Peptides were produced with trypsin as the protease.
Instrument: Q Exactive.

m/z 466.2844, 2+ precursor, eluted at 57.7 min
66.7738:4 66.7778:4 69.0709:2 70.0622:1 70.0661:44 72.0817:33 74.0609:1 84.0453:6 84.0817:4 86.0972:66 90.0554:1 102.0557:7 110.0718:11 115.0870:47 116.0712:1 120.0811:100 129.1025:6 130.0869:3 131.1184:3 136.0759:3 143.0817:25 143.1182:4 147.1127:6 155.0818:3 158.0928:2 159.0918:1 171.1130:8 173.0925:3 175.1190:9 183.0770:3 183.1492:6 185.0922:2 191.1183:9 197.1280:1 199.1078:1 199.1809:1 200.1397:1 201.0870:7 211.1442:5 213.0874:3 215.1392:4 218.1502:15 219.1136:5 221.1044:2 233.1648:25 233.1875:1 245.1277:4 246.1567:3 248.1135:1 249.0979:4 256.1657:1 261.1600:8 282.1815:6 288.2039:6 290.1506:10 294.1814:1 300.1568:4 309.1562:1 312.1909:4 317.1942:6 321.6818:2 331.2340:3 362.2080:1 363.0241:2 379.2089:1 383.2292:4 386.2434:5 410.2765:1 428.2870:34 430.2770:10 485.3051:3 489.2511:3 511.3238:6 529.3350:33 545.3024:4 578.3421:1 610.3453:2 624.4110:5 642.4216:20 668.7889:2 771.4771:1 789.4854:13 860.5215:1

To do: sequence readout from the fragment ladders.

The precursor appears at m/z 466.2844 with charge 2+; its neutral mass is 930.554 Da.

y ions: C-terminus first, starting mass water plus a proton (19.018):
y1 147.1127: +128.0949 = K
y2 218.1502: +71.0375 = A
y3 331.2340: +113.0838 = L/I
y4 428.2870: +97.0530 = P
y5 529.3350: +101.0480 = T
y6 642.4216: +113.0866 = L/I
y7 789.4854: +147.0638 = F
y8 860.5215: +71.0361 = A
Between the last y ion and the whole peptide (MH+): 71.04 = A

From a start of one proton (1.007), the b ions read from the N-terminal end:
b2 143.0817: +142.0744 = a mass that would fit A + A
b3 290.1506: +147.0689 = F

Result: AAFLTPIAK, 930.554 Da (calculated). The mass differences alone cannot distinguish L from I.

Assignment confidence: firm, 99%
Explained peaks: [(70.0661, "imm P"), (74.0609, "imm T"), (84.0817, "imm K-NH3"), (86.0972, "imm L/I"), (115.0870, "a(2)"), (120.0811, "imm F"), (129.1025, "y(1)-H2O"), (130.0869, "y(1)-NH3"), (143.0817, "b(2)"), (147.1127, "y(1)"), (171.1130, "int. TP-CO"), (183.1492, "int. PI-CO"), (191.1183, "int. AF-CO"), (197.1280, "int. LT-H2O"), (199.1078, "int. TP"), (200.1397, "y(2)-H2O"), (211.1442, "int. PI"), (215.1392, "int. LT"), (218.1502, "y(2)"), (219.1136, "int. AF"), (233.1648, "int. FL-CO"), (256.1657, "y(5)-H2O^2+"), (261.1600, "int. FL"), (282.1815, "int. PIA"), (290.1506, "b(3)"), (294.1814, "int. LTP-H2O"), (312.1909, "int. LTP"), (331.2340, "y(3)"), (362.2080, "int. FLT"), (383.2292, "int. TPIA"), (386.2434, "y(7)-H2O^2+"), (410.2765, "y(4)-H2O"), (428.2870, "y(4)"), (511.3238, "y(5)-H2O"), (529.3350, "y(5)"), (624.4110, "y(6)-H2O"), (642.4216, "y(6)"), (771.4771, "y(7)-H2O"), (789.4854, "y(7)"), (860.5215, "y(8)")]